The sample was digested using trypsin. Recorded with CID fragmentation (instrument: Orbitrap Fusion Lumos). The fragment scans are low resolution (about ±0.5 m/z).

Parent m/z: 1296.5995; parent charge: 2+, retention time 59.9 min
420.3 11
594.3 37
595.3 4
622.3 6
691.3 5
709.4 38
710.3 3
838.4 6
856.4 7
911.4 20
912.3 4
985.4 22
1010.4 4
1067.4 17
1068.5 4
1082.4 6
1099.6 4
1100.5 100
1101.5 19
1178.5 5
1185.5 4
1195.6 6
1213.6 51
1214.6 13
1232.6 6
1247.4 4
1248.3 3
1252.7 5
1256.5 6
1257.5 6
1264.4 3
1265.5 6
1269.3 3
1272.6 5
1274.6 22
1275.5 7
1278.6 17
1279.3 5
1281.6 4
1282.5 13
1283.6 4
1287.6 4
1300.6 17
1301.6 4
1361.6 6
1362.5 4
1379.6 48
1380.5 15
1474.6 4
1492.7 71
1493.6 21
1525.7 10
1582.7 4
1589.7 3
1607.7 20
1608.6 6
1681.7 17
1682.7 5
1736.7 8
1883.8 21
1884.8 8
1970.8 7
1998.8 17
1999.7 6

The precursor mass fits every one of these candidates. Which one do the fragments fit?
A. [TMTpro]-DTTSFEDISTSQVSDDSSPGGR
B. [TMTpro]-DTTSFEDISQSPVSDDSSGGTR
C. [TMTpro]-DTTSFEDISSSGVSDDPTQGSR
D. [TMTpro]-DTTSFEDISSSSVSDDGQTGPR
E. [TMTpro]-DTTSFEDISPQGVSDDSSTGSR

Answer E: [TMTpro]-DTTSFEDISPQGVSDDSSTGSR. Matching the b and y ions to the spectrum gives 14 for A, 14 for B, 15 for C, 15 for D and 23 for E.

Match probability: 99%
Annotated peaks: y9 (911.4); y10 (1010.4); y11 (1067.4); y14 (1379.6); y15 (1492.7); y16 (1607.7); y17 (1736.7); y18 (1883.8); b3 (622.3); b5 (856.4); b6 (985.4); b7 (1100.5); b8 (1213.6); b9 (1300.6); b11 (1525.7); b12 (1582.7); b13 (1681.7); b16 (1998.8); y12-NH3 (1178.5); y13-H2O (1274.6); y14-H2O (1361.6); y15-H2O (1474.6); y16-H2O (1589.7); b5-H2O (838.4); b7-H2O (1082.4); b9-H2O (1282.5); a8 (1185.5); a9 (1272.6); y4 or b1 (420.3); y6 or a3 (594.3); b4 or y7 (709.4); prec-H2O(2+) (1287.6); y9 isotope (912.3); y11 isotope (1068.5); b7 isotope (1101.5); b8 isotope (1214.6); b9 isotope (1301.6); y14 isotope (1380.5); y15 isotope (1493.6); y16 isotope (1608.6); b13 isotope (1682.7); y18 isotope (1884.8); b16 isotope (1999.7)